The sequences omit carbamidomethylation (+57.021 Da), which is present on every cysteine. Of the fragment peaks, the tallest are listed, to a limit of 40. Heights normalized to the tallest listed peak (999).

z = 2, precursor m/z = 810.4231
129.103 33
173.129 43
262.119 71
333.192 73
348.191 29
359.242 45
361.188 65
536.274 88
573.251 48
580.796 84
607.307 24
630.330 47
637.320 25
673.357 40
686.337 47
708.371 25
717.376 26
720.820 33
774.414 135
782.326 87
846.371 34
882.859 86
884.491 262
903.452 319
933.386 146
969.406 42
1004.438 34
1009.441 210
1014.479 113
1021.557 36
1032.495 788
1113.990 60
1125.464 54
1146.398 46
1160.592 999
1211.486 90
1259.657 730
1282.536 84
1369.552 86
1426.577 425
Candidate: GFGVVKEETAQDLAR
ID confidence: 0.99
Mods: none
Chemical formula: C70H114N20O24
Mass error: +0.1 ppm
Bonds covered: 9 of 14
Residues whose order the peaks leave open: G1-F2, A10-D12, L13-R15
Annotated peaks: 262.119 b3, 333.192 a4, 359.242 y3, 361.188 b4, 580.796 y10^2+, 630.330 y11^2+, 673.357 y6, 708.371 y13^2+, 774.414 y7, 903.452 y8, 1014.479 y9-H2O, 1032.495 y9, 1160.592 y10, 1259.657 y11

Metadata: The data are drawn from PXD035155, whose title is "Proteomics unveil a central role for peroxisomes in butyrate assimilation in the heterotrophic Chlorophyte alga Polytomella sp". The sample was prepared from Polytomella sp. SAG 198.80. Experimental condition: strain: SAG 198.80; material: cells; medium: HAP medium with acetate (1 gC/L); time: exponential growth phase. Peptides were generated by digestion with trypsin. For these measurements the instrument was Q Exactive HF.